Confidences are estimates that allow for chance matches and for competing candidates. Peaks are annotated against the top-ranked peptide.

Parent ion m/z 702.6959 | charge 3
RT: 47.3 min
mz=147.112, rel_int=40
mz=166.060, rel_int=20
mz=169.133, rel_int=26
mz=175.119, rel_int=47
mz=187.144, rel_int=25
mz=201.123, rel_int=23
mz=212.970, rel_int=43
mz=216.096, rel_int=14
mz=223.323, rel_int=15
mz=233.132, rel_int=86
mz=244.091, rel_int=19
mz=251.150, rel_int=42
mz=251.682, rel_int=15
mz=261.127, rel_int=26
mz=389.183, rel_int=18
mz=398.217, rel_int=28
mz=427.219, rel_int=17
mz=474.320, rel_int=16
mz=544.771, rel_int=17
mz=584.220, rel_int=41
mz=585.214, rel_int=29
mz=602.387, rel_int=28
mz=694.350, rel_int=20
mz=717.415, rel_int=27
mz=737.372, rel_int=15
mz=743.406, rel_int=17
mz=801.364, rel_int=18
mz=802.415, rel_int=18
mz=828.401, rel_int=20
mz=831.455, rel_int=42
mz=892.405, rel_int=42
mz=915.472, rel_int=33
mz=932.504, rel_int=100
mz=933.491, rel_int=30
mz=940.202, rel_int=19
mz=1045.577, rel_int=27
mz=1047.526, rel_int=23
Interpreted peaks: {"y1": 147.112, "y3^2": 187.144, "y4": 474.320, "y6": 602.387, "y7": 717.415, "y8": 831.455, "y9": 932.504, "y10": 1045.577, "b2": 261.127, "b3": 389.183, "y9-NH3": 915.472, "a2": 233.132, "internal VT": 201.123, "internal TN": 216.096, "internal QD": 244.091}
Plausible peptides:
1. M(ox)IQDGKGDVTITNDGATILK (0.99)
Modified residues: oxidation on M1
Chemical formula: C88H152N24O33S
Error: -0.7 ppm
Explained intensity: 48%
Bond coverage: 10 of 19
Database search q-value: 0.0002
Protein's organism: Bos taurus
Residues the ladder does not order: M1-I2, D4-T10, G15-A16

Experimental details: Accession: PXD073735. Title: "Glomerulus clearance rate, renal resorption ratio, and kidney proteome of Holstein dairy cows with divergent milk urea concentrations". Sample: Bos taurus. The sample: strain: German Holstein; material: kidney cortex and medulla; medium: total mixed ration, 15% crude protein. Protease: trypsin. The experiment used Q Exactive HF as its mass spectrometer.